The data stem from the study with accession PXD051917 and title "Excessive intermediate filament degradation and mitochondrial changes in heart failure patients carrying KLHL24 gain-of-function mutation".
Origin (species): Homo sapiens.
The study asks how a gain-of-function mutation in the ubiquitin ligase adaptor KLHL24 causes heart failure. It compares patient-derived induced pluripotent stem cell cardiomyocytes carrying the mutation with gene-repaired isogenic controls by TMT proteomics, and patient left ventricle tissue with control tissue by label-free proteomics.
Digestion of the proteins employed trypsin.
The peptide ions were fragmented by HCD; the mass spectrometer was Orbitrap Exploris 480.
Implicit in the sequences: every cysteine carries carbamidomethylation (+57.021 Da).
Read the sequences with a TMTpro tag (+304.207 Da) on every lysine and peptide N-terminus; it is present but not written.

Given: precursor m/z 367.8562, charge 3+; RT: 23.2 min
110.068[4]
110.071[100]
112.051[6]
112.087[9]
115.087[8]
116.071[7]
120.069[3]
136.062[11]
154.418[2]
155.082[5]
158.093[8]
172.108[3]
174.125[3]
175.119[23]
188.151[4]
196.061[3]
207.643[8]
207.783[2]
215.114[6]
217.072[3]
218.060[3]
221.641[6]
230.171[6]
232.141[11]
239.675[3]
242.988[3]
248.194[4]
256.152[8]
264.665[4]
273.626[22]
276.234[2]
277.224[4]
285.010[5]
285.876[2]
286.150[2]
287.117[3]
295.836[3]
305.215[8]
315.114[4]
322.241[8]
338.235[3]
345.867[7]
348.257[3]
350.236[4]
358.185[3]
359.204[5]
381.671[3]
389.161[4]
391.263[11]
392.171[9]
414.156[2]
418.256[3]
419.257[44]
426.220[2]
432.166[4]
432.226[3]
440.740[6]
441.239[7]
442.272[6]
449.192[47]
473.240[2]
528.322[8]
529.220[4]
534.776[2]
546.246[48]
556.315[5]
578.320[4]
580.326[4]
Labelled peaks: y1 +R = 175.119, y2 +G = 232.141, y3 +C = 392.171, y4 +G = 449.192, y5 +P = 546.246, y5++ = 273.626, b1 +N = 419.257, b2 +H = 556.315, y1-NH3 = 158.093, y2-NH3 = 215.114, y4-NH3 = 432.166, y5-NH3 = 529.220, a1 = 391.263, a2 = 528.322, internal PG = 155.082, internal GC = 218.060, internal PGC = 315.114, imm(H) = 110.071, imm(R-NH3) = 112.087, cleaved tag = 305.215
ID: NHPGCGR, 99%
Modified residues: only the fixed ones; Mass error: -0.2 ppm; Observed mass: 1100.547 Da